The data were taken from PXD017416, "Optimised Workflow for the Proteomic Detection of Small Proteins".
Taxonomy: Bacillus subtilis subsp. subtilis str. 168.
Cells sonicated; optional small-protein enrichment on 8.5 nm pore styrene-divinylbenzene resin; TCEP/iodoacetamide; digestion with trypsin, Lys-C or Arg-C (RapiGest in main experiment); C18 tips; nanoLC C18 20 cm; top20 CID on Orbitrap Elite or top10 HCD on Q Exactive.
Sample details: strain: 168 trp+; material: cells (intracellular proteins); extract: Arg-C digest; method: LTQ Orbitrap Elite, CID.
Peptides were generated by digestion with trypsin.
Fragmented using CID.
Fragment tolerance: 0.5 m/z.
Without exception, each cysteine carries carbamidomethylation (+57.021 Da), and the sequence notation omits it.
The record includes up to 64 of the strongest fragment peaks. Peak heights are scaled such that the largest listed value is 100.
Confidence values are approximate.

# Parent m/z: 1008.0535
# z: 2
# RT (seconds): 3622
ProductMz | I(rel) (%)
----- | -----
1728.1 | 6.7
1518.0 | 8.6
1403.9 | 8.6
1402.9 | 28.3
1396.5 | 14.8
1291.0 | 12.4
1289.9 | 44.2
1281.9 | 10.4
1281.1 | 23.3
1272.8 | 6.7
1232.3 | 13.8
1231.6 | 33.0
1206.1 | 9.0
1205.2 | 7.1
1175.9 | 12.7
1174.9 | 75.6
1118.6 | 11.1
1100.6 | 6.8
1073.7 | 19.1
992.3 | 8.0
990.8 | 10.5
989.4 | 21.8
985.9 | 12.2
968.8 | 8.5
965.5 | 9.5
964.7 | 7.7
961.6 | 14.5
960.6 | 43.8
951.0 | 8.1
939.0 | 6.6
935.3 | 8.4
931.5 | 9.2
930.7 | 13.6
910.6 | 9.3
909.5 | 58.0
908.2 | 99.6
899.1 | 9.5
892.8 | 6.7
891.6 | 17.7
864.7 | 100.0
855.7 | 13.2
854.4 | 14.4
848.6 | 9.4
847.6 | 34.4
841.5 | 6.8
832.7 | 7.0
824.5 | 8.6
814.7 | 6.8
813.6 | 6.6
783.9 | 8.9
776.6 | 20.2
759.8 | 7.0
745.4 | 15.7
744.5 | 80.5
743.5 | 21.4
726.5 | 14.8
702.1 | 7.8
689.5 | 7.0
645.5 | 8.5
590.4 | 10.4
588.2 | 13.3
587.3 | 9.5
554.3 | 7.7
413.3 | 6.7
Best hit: TVSPLDIDTIIASVEKTGR
Probability correct: 0.99
Molecular formula: C87H151N23O31
Error: -1.1 ppm
Share of listed intensity explained: 56%
Source protein: Pyruvate dehydrogenase E1 component subunit beta (pdhB, P21882)
Taxon: Bacillus subtilis
Precursor neutral mass: 2014.092 Da
What each peak is: y16++ (864.7); y17++ (908.2); y11+ (1174.9); y12+ (1289.9); y9+ (960.6); y8+ (847.6); y13+ (1402.9); y7+ (776.6); y10+ (1073.7); b7+ (726.5); y9+ isotope (961.6); y11++ (588.2); y16-H2O++ (855.7); y11+ isotope (1175.9); y12+ isotope (1291.0); y5+ (590.4); y17-H2O++ (899.1); y8+ isotope (848.6); y14+ (1518.0); b8-NH3+ (824.5); y13+ isotope (1403.9); y12++ (645.5); y13++ (702.1); y6+ (689.5); y14++ (759.8); b8+ (841.5); y12-NH3+ (1272.8); y16+ (1728.1); a8+ (813.6)